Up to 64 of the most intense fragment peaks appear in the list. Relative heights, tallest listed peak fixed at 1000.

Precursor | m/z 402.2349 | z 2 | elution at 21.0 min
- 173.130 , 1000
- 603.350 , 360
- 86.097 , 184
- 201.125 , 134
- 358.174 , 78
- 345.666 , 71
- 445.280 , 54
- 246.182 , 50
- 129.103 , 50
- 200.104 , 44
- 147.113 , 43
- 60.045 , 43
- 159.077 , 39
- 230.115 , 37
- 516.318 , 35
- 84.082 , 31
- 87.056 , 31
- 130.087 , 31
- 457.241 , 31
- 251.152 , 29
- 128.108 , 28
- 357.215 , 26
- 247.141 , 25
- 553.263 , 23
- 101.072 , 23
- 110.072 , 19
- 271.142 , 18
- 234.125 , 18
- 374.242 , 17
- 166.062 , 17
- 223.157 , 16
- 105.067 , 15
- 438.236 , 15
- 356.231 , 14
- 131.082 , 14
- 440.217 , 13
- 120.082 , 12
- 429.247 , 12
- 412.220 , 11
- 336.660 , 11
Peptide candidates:
- SISAAQVK - near certain
Mods: none
Theoretical neutral mass: 802.4549 Da
Matched intensity: 86%
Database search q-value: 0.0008
Measured neutral mass: 802.455 Da
Order not shown by the fragments: S1-I2
Matched peaks:
* 60.045 = a1
* 84.082 = immonium K-NH3
* 86.097 = immonium L/I
* 101.072 = immonium Q
* 129.103 = y1-H2O
* 130.087 = y1-NH3
* 131.082 = int. SA-CO
* 147.113 = y1
* 159.077 = int. SA
* 173.130 = a2
* 200.104 = int. AQ
* 201.125 = b2
* 230.115 = int. SAA
* 246.182 = y2
* 271.142 = int. AAQ
* 356.231 = y3-H2O
* 357.215 = y3-NH3
* 358.174 = int. SAAQ
* 374.242 = y3
* 412.220 = b5-H2O
* 445.280 = y4
* 516.318 = y5
* 603.350 = y6

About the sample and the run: Peptides were produced with trypsin as the protease. Instrument: Q Exactive.